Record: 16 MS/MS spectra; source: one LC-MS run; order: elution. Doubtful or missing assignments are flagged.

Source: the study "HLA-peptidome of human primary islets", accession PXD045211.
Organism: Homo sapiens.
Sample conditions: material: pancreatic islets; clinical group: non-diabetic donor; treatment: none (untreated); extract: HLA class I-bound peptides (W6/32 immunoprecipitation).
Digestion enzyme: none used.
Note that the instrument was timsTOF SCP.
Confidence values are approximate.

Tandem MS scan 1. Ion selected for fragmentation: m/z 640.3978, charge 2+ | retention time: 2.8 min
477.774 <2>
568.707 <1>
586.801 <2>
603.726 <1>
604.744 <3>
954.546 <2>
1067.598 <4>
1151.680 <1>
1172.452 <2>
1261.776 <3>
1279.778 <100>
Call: VLLPKKTESHK, possible
Neutral mass: 1278.781 Da
Peak assignments: 477.774 = y8^2+; 954.546 = y8; 1067.598 = y9; 1279.778 = precursor

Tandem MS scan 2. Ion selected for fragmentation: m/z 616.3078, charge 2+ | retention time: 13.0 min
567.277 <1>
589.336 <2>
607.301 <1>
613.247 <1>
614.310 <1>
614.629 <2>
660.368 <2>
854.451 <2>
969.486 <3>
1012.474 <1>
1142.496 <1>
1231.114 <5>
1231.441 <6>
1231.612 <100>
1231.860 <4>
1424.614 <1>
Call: VYDGHAGSQVAK, probable
Formula: C53H82N16O18
Theoretical neutral mass: 1230.5993 Da
Bond coverage: 4 of 11
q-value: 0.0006
Neutral mass: 1230.601 Da
Peak assignments: 589.336 = y6; 607.301 = precursor-H2O^2+; 660.368 = y7; 854.451 = y9; 969.486 = y10; 1231.612 = precursor

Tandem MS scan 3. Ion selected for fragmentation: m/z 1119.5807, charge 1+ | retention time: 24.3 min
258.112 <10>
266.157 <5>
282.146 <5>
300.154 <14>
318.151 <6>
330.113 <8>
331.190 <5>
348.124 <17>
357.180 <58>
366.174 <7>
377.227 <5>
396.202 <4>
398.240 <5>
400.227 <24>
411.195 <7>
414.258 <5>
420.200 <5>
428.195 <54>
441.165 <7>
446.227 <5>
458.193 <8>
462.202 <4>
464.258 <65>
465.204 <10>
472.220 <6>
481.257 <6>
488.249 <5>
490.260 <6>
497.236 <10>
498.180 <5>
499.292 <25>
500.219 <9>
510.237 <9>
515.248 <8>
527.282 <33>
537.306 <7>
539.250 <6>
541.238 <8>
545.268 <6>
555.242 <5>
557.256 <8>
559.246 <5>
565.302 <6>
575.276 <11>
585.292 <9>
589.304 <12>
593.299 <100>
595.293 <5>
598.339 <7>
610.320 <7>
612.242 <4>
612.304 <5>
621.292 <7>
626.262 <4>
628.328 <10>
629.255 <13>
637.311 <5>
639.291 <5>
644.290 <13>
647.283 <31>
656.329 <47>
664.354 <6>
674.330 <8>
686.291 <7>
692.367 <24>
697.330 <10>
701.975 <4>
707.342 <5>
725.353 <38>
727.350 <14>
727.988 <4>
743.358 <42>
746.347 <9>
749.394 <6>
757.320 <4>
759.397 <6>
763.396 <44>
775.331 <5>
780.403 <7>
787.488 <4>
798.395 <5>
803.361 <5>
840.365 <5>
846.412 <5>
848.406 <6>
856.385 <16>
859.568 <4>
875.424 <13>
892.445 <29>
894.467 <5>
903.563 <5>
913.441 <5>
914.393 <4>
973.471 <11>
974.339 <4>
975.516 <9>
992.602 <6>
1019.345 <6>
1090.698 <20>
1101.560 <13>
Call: VQEAVESMVK, confident
Formula: C47H82N12O17S
Theoretical neutral mass: 1118.5642 Da
Bond coverage: 7 of 9
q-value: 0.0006
Neutral mass: 1118.573 Da
Peak assignments: 258.112 = int. QE; 282.146 = int. EAV-H2O; 300.154 = int. EAV; 318.151 = int. SMV; 330.113 = int. ESM-H2O; 348.124 = int. ESM; 357.180 = b3; 377.227 = y3; 464.258 = y4; 499.292 = a5; 527.282 = b5; 575.276 = y5-H2O; 593.299 = y5; 628.328 = a6; 639.291 = b6-NH3; 656.329 = b6; 692.367 = y6; 725.353 = b7-H2O; 743.358 = b7; 763.396 = y7; 856.385 = b8-H2O; 875.424 = y8-NH3; 892.445 = y8; 973.471 = b9; 1101.560 = precursor-H2O

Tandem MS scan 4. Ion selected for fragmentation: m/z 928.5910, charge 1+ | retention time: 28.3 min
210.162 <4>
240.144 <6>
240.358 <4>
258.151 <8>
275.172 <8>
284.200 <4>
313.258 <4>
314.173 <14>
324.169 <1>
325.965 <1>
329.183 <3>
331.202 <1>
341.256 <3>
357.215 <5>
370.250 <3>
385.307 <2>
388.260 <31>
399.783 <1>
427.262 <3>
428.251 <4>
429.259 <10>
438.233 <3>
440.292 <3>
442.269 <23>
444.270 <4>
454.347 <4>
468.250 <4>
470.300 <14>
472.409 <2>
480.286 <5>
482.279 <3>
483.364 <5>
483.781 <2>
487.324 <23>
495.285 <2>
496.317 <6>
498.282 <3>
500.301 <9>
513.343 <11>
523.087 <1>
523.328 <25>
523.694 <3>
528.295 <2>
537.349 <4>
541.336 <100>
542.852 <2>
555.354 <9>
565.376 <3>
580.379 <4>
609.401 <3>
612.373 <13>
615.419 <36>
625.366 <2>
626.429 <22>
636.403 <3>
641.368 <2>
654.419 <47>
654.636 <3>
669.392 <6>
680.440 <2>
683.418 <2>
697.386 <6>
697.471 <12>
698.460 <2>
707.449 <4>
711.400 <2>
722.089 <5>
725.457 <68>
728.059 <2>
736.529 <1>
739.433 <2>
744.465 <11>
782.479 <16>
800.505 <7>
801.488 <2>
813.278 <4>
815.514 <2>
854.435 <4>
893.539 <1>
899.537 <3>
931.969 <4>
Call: LAEKVLAGK, confident
Formula: C42H77N11O12
Theoretical neutral mass: 927.5753 Da
Bond coverage: 7 of 8
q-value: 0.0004
Neutral mass: 927.584 Da
Peak assignments: 275.172 = y3; 284.200 = int. VLA; 314.173 = b3; 329.183 = int. AEK; 341.256 = int. KVL; 357.215 = int. EKV; 370.250 = y4-H2O; 388.260 = y4; 428.251 = int. AEKV; 442.269 = b4; 470.300 = y5-NH3; 487.324 = y5; 513.343 = a5; 523.328 = b5-H2O; 541.336 = b5; 615.419 = y6; 626.429 = a6; 636.403 = b6-H2O; 654.419 = b6; 697.471 = a7; 707.449 = b7-H2O; 725.457 = b7; 744.465 = y7; 782.479 = b8

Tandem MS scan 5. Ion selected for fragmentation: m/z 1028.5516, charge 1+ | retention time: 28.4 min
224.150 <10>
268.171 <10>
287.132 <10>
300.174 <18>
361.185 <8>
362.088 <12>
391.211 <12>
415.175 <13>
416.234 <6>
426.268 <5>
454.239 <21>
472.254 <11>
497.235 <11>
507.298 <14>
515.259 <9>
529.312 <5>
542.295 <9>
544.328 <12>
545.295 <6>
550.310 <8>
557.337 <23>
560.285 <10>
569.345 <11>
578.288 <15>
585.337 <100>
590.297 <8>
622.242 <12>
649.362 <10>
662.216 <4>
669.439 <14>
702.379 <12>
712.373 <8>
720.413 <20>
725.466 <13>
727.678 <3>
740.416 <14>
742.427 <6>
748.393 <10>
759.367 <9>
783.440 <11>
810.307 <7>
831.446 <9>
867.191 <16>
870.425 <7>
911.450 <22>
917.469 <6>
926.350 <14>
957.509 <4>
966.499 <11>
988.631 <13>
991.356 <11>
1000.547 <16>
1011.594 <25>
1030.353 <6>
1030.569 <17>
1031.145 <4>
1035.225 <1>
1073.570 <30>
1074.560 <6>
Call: AQSKGIYYV, confident
Formula: C48H73N11O14
Theoretical neutral mass: 1027.5338 Da
Bond coverage: 6 of 8
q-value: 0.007
Neutral mass: 1027.544 Da
Peak assignments: 287.132 = b3; 454.239 = b5-H2O; 472.254 = b5; 497.235 = int. GIYY; 557.337 = a6; 585.337 = b6; 720.413 = a7; 742.427 = y6; 748.393 = b7; 911.450 = b8; 957.509 = y8

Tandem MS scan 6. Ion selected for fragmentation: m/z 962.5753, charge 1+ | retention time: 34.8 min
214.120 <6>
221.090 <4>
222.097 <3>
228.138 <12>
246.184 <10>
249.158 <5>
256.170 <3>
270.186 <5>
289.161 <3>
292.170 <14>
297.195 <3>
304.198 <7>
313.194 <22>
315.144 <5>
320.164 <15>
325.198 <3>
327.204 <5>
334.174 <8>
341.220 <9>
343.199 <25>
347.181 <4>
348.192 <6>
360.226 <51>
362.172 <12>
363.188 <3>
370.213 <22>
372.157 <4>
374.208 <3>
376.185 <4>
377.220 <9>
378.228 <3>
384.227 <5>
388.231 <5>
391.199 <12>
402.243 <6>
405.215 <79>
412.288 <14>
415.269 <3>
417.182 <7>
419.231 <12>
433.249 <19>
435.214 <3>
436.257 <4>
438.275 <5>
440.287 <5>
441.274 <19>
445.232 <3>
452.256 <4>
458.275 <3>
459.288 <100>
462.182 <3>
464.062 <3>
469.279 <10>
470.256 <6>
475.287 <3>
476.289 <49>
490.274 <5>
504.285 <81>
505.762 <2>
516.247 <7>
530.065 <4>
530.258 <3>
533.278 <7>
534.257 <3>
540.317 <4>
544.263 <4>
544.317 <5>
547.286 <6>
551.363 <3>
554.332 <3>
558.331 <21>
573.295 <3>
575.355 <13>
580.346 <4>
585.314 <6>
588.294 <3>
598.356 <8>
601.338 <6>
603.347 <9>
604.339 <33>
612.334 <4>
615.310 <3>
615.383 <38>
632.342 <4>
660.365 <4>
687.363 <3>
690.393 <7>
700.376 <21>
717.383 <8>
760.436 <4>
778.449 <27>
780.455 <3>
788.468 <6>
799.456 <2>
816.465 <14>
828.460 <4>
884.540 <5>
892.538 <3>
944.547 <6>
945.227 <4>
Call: ALYGVVNVK, confident
Formula: C45H75N11O12
Theoretical neutral mass: 961.5597 Da
Bond coverage: 7 of 8
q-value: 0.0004
Neutral mass: 961.568 Da
Peak assignments: 214.120 = int. VN; 221.090 = int. YG; 246.184 = y2; 256.170 = int. GVV; 313.194 = int. VVN; 320.164 = int. YGV; 334.174 = int. LYG; 348.192 = b3; 360.226 = y3; 370.213 = int. GVVN; 377.220 = a4; 378.228 = a4 iso1; 405.215 = b4; 419.231 = int. YGVV; 433.249 = int. LYGV; 459.288 = y4; 476.289 = a5; 504.285 = b5; 575.355 = a6; 598.356 = y6-NH3; 603.347 = b6; 615.383 = y6; 700.376 = b7-NH3; 717.383 = b7; 778.449 = y7; 788.468 = a8; 816.465 = b8; 944.547 = precursor-H2O

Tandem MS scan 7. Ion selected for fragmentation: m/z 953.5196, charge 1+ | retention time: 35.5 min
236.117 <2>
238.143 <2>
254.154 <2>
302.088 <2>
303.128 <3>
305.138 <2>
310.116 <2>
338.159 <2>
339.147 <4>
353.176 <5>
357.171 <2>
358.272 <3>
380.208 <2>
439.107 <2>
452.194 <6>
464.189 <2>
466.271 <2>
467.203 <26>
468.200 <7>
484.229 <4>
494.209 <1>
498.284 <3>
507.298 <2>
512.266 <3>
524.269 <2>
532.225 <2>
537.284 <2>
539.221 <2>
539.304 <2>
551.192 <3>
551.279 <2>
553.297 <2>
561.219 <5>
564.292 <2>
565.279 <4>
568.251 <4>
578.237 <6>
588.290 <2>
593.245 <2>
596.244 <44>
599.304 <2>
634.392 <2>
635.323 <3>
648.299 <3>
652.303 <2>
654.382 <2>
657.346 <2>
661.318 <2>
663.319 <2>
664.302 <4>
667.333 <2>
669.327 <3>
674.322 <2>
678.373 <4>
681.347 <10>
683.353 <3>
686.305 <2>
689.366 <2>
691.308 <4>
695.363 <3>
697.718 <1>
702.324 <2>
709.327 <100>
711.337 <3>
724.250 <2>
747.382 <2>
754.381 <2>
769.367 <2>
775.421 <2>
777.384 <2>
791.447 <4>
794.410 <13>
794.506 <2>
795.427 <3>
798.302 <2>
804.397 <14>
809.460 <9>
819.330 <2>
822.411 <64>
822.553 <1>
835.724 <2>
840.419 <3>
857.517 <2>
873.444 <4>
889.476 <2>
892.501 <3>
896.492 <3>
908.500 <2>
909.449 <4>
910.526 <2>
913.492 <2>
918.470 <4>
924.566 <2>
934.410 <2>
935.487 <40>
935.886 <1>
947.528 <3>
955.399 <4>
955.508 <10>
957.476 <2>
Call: GSHGQELLI, confident
Formula: C41H68N12O14
Theoretical neutral mass: 952.4978 Da
Bond coverage: 7 of 8
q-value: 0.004
Neutral mass: 952.512 Da
Peak assignments: 339.147 = b4; 358.272 = y3; 452.194 = int. HGQE; 467.203 = b5; 468.200 = b5 iso1; 568.251 = a6; 578.237 = b6-H2O; 596.244 = b6; 654.382 = y6-H2O; 691.308 = b7-H2O; 709.327 = b7; 791.447 = y7-H2O; 794.410 = a8; 795.427 = a8 iso1; 804.397 = b8-H2O; 809.460 = y7; 822.411 = b8; 896.492 = y8; 935.487 = precursor-H2O

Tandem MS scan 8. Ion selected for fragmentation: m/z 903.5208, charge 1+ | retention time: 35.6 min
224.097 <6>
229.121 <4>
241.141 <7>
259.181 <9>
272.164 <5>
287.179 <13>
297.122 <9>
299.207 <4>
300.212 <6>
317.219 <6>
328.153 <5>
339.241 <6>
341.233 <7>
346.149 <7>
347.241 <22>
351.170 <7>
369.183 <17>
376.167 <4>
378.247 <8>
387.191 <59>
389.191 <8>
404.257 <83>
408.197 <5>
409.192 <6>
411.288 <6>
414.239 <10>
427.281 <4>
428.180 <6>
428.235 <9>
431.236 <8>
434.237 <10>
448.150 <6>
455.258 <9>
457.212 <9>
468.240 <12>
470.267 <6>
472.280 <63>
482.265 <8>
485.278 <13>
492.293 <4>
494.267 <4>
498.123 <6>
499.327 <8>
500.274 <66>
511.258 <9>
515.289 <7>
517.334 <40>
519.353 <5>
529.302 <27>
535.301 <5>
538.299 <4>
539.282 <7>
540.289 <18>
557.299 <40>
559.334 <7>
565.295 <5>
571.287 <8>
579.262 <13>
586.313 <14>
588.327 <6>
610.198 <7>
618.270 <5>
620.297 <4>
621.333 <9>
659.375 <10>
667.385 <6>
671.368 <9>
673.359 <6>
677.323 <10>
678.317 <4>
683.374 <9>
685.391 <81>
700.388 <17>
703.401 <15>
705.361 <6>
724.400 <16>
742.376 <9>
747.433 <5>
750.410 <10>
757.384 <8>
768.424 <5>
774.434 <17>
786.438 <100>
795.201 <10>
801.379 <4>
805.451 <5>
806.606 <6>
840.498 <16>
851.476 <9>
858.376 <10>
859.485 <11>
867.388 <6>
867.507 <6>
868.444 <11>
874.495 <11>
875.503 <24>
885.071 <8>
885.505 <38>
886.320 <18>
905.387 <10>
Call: SLADIGKTV, confident
Formula: C39H70N10O14
Theoretical neutral mass: 902.5073 Da
Bond coverage: 7 of 8
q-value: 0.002
Neutral mass: 902.514 Da
Peak assignments: 229.121 = int. DI; 272.164 = b3; 299.207 = int. IGK; 347.241 = y3; 369.183 = b4-H2O; 387.191 = b4; 404.257 = y4; 414.239 = int. DIGK; 472.280 = a5; 482.265 = b5-H2O; 499.327 = y5-H2O; 500.274 = b5; 517.334 = y5; 529.302 = a6; 539.282 = b6-H2O; 557.299 = b6; 667.385 = b7-H2O; 685.391 = b7; 703.401 = y7; 768.424 = b8-H2O; 786.438 = b8; 885.505 = precursor-H2O

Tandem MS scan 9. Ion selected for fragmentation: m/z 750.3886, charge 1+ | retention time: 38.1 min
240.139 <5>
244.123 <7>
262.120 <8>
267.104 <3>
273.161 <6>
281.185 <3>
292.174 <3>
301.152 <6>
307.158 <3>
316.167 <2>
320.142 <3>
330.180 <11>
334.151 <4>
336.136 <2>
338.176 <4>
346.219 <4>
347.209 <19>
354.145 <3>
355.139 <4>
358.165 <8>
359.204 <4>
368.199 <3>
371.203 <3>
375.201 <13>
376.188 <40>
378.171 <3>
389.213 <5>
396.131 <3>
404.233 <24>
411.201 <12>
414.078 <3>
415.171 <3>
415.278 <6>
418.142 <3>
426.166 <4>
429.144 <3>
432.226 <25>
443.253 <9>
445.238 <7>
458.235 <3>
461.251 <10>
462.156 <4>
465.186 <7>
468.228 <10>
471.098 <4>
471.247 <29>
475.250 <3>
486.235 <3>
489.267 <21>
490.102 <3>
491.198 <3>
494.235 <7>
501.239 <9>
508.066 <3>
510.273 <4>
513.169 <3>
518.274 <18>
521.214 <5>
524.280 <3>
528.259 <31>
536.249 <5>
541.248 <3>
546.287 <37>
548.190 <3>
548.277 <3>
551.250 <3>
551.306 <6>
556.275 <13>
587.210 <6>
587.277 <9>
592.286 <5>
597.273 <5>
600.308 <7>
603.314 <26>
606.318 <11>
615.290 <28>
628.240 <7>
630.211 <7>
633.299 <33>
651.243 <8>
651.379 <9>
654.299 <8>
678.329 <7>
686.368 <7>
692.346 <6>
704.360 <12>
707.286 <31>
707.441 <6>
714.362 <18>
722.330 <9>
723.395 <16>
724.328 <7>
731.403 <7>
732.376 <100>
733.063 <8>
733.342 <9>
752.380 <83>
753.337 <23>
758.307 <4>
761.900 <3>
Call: FGGLGGGSV, confident
Formula: C33H51N9O11
Theoretical neutral mass: 749.3708 Da
Bond coverage: 5 of 8
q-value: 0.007
Neutral mass: 749.381 Da
Peak assignments: 262.120 = b3; 301.152 = y4-H2O; 347.209 = a4; 358.165 = y5-H2O; 375.201 = b4; 376.188 = y5; 404.233 = a5; 432.226 = b5; 471.247 = b6-H2O; 489.267 = y6; 528.259 = b7-H2O; 603.314 = y8; 615.290 = b8-H2O; 633.299 = b8; 732.376 = precursor-H2O; 733.342 = precursor-NH3

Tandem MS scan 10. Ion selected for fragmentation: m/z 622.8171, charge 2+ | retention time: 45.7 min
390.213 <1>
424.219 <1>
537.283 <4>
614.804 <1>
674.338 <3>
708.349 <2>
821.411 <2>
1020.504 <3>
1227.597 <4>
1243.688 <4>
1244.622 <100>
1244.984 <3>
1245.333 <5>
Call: (pyro)-QLAQFHFTNR, probable
Formula: C57H81N17O15
Theoretical neutral mass: 1243.6098 Da
Bond coverage: 5 of 9
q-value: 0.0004
Neutral mass: 1243.620 Da
Peak assignments: 390.213 = y3; 424.219 = b4; 537.283 = y4; 674.338 = y5; 708.349 = b6; 821.411 = y6; 1020.504 = y8; 1244.622 = precursor

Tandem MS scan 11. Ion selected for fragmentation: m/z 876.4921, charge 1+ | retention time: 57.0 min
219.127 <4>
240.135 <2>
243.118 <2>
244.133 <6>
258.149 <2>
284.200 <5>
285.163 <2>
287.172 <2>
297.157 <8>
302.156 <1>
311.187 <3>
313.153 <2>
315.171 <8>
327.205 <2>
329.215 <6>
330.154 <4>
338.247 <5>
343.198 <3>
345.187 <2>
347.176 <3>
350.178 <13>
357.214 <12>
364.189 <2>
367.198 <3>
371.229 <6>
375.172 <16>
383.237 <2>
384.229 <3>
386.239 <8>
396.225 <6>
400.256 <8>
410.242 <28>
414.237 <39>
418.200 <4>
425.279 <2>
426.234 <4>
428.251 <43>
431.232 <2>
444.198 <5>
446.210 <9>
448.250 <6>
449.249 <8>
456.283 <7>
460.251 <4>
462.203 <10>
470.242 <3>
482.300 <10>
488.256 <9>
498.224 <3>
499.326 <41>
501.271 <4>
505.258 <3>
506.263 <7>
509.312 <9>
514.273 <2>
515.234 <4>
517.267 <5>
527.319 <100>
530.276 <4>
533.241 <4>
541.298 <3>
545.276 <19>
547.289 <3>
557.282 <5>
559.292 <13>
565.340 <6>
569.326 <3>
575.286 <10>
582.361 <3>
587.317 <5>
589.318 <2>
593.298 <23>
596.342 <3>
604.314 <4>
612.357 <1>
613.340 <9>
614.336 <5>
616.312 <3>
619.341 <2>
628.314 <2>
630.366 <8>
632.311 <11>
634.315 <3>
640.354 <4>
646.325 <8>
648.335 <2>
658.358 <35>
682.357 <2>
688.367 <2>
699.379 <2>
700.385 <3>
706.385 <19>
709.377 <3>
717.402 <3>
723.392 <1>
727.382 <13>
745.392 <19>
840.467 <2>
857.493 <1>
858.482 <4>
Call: AVISGVMSL, confident
Formula: C38H69N9O12S
Theoretical neutral mass: 875.4786 Da
Bond coverage: 7 of 8
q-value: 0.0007
Neutral mass: 875.485 Da
Peak assignments: 240.135 = int. ISG-H2O; 244.133 = int. SGV; 258.149 = int. ISG; 284.200 = b3; 350.178 = y3; 357.214 = int. VISG; 371.229 = b4; 375.172 = int. SGVM; 400.256 = a5; 410.242 = b5-H2O; 428.251 = b5; 431.232 = y4-H2O; 449.249 = y4; 488.256 = y5-H2O; 499.326 = a6; 506.263 = y5; 509.312 = b6-H2O; 527.319 = b6; 575.286 = y6-H2O; 593.298 = y6; 630.366 = a7; 640.354 = b7-H2O; 658.358 = b7; 688.367 = y7-H2O; 706.385 = y7; 717.402 = a8; 727.382 = b8-H2O; 745.392 = b8; 858.482 = precursor-H2O

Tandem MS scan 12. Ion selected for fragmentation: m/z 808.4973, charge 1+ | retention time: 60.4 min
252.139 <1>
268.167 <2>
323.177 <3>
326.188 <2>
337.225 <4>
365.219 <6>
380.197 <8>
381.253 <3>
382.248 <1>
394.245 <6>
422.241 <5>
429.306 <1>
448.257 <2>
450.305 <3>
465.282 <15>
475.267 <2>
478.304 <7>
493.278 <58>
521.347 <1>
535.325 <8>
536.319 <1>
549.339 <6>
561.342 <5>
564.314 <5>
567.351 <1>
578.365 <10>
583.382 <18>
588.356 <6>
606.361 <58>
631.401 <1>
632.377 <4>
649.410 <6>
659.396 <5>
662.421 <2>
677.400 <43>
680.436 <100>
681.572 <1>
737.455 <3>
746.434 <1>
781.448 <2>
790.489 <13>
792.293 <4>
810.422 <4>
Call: AGPPGILAL, confident
Formula: C38H65N9O10
Theoretical neutral mass: 807.4854 Da
Bond coverage: 8 of 8
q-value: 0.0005
Neutral mass: 807.490 Da
Peak assignments: 252.139 = int. GPP; 268.167 = int. PGI; 323.177 = b4; 365.219 = int. PPGI; 380.197 = b5; 381.253 = int. PGIL; 429.306 = y4; 465.282 = a6; 475.267 = b6-H2O; 478.304 = int. PPGIL; 493.278 = b6; 549.339 = int. PPGILA; 578.365 = a7; 583.382 = y6; 588.356 = b7-H2O; 606.361 = b7; 649.410 = a8; 659.396 = b8-H2O; 677.400 = b8; 680.436 = y7; 737.455 = y8; 790.489 = precursor-H2O

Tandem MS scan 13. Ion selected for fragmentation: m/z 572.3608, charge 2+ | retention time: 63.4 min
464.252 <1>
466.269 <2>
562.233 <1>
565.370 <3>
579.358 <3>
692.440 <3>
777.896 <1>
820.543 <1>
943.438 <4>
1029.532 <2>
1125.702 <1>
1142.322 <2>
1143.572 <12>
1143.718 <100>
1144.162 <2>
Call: (pyro)-QVLKIIATFK, probable
Formula: C56H94N12O13
Theoretical neutral mass: 1142.7063 Da
Bond coverage: 4 of 9
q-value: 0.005
Neutral mass: 1142.707 Da
Peak assignments: 466.269 = y4; 565.370 = b5; 579.358 = y5; 692.440 = y6; 820.543 = y7; 1143.718 = precursor

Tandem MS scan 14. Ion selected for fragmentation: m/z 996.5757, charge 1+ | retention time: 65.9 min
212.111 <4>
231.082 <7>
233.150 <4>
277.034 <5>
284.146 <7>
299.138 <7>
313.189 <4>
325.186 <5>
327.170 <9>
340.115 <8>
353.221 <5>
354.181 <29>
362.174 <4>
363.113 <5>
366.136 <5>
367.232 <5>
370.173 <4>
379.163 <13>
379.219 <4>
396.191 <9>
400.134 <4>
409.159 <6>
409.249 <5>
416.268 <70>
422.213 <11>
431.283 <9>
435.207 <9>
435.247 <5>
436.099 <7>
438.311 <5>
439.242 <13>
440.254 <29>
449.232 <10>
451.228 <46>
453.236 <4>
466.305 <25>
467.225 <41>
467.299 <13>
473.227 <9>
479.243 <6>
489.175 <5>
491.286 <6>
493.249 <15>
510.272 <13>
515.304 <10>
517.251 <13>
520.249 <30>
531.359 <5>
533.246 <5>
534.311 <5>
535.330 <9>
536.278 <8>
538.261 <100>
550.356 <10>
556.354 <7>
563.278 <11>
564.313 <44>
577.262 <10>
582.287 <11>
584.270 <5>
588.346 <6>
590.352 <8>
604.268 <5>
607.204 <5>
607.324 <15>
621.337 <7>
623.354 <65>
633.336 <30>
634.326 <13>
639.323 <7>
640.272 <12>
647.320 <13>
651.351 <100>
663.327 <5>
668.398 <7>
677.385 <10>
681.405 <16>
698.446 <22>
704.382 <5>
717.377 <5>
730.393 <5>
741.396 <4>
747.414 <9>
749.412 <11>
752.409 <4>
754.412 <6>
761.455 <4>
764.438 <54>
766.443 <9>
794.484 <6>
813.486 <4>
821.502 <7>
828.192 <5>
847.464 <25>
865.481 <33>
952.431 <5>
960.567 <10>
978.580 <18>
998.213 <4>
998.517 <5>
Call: SPNPAALLTL, confident
Formula: C45H77N11O14
Theoretical neutral mass: 995.5651 Da
Bond coverage: 7 of 9
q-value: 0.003
Neutral mass: 995.568 Da
Peak assignments: 233.150 = y2; 299.138 = b3; 353.221 = int. PAAL; 354.181 = int. NPAA; 396.191 = b4; 451.228 = int. PNPAA; 466.305 = int. PAALL; 467.225 = b5; 510.272 = a6; 520.249 = b6-H2O; 538.261 = b6; 564.313 = int. PNPAAL; 623.354 = a7; 633.336 = b7-H2O; 634.326 = b7-NH3; 651.351 = b7; 698.446 = y7; 747.414 = b8-NH3; 764.438 = b8; 794.484 = y8-H2O; 847.464 = b9-H2O; 865.481 = b9; 978.580 = precursor-H2O

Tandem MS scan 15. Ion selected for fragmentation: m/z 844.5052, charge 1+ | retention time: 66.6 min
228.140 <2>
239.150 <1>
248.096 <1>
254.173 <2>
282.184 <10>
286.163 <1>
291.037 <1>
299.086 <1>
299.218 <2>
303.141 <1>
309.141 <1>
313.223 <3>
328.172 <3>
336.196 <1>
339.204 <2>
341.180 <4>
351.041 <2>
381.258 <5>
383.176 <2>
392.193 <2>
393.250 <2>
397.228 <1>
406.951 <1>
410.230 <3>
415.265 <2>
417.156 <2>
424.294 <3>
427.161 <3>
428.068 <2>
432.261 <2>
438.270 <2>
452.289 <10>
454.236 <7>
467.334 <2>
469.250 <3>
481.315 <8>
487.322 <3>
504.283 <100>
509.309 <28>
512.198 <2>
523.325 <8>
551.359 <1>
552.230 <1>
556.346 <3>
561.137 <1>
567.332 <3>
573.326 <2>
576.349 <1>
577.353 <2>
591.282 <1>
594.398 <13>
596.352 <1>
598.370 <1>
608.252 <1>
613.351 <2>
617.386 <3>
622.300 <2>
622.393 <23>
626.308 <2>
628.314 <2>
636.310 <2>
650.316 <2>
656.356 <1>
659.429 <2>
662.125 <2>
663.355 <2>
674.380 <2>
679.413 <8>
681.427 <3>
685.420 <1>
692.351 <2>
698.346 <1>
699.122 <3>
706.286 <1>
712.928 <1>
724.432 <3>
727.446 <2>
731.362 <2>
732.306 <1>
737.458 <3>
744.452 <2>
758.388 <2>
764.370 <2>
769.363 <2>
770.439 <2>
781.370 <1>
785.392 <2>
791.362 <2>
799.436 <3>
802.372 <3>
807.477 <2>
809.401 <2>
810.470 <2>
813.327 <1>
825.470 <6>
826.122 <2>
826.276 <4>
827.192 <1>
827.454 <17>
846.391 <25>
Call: VAGLPALGF, confident
Formula: C41H65N9O10
Theoretical neutral mass: 843.4854 Da
Bond coverage: 7 of 8
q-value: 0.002
Neutral mass: 843.498 Da
Peak assignments: 228.140 = b3; 282.184 = int. LPA; 336.196 = y3; 339.204 = int. AGLP; 438.270 = b5; 481.315 = a6; 504.283 = y5; 509.309 = b6; 594.398 = a7; 622.393 = b7; 674.380 = y7; 679.413 = b8; 827.454 = precursor-NH3

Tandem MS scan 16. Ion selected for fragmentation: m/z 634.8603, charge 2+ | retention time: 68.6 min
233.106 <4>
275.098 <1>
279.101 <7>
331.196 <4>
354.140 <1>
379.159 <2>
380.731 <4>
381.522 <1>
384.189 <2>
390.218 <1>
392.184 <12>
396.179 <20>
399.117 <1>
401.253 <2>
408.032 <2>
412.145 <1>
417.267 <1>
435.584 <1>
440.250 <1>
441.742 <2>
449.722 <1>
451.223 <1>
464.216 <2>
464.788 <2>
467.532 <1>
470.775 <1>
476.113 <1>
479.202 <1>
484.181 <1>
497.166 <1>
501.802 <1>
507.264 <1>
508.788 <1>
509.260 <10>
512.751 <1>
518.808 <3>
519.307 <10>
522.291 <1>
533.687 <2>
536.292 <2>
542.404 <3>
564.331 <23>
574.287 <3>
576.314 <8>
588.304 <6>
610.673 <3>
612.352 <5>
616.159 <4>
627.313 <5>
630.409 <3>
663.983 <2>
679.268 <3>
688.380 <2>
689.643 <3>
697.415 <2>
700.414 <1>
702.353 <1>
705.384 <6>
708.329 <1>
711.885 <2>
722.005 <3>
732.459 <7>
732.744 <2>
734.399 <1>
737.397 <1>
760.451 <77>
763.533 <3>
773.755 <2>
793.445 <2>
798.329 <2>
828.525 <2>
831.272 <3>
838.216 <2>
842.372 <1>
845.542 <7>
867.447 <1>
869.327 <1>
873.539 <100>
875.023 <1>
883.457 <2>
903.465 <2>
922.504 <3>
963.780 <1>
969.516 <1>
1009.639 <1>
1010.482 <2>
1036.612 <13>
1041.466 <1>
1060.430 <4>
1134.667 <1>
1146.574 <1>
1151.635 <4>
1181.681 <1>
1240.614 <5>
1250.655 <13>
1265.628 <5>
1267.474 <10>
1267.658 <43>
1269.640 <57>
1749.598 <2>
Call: RLFFPVIYDV, confident
Formula: C64H93N13O14
Theoretical neutral mass: 1267.6965 Da
Bond coverage: 7 of 9
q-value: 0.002
Neutral mass: 1267.706 Da
Peak assignments: 279.101 = int. YD; 331.196 = b5^2+; 380.731 = b6^2+; 392.184 = int. IYD; 396.179 = y3; 417.267 = b3; 509.260 = y4; 518.808 = b8^2+; 564.331 = b4; 576.314 = b9^2+; 588.304 = int. PVIYD; 705.384 = y6; 732.459 = a6; 760.451 = b6; 845.542 = a7; 873.539 = b7; 1036.612 = b8; 1151.635 = b9